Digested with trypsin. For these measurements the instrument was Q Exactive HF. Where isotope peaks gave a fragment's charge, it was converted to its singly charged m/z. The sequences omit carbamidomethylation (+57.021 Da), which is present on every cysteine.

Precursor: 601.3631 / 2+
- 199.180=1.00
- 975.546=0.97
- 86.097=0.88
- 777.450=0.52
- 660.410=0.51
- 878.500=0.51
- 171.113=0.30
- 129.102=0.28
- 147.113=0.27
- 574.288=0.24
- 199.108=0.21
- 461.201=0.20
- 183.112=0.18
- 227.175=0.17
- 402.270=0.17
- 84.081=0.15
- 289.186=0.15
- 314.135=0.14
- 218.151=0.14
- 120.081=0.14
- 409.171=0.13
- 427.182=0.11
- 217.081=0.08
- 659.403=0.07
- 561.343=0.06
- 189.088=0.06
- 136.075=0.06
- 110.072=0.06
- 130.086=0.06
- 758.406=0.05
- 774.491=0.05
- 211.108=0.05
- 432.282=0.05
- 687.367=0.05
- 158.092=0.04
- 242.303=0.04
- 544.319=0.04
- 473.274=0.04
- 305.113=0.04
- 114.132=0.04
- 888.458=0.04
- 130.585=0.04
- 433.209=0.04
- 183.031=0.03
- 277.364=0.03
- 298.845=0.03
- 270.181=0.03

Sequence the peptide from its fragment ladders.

Taking the precursor at m/z 601.3631 with its charge of 2+, we get a neutral mass of 1200.712 Da.

The y series is read from the C-terminus and starts from water plus a proton (19.018):
y1 147.113: +128.095 = K
y2 218.151: +71.038 = A
y3 289.186: +71.035 = A
y4 402.270: +113.084 = L/I
y? 777.450: +375.180 = an unread stretch
y? 878.500: +101.050 = T
y? 975.546: +97.046 = P
Remainder from the last y ion to MH+: 226.17 = maybe L/I + L/I

b ions, from the N-terminus, starting at a proton (1.007):
b2 227.175: +226.168 = maybe L/I + L/I
b? 687.367: +460.192 = an unread stretch

b 687.367 plus y 777.450 differs from the neutral mass plus two protons by 262.09 = a gap (could be D + F, or M + M, in either order)
b 687.367 plus y 402.270 differs from the neutral mass plus two protons by 113.09 = L/I

Sequence with mass gaps: [226.168 Da]PT[262.09 Da]LLAAK. Mass does not tell L from I, so L stands for either.

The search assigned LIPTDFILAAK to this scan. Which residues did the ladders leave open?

226.168: LI, 226.168 by calculation
262.09: DF, 262.095 by calculation
Peptide mass: 1200.712 Da (calculated).

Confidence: 99%
Fragment annotation: immonium K-NH3 84.08; immonium L/I 86.10; immonium F 120.08; y1-H2O 129.10; y1-NH3 130.09; y1 147.11; PT-CO internal 171.11; TD-CO internal 189.09; PT internal 199.11; a2 199.18; TD internal 217.08; y2 218.15; b2 227.18; y3 289.19; PTD internal 314.14; y4 402.27; PTDF internal 461.20; PTDFI internal 574.29; b6 687.37; y7 777.45; y8 878.50; y9 975.55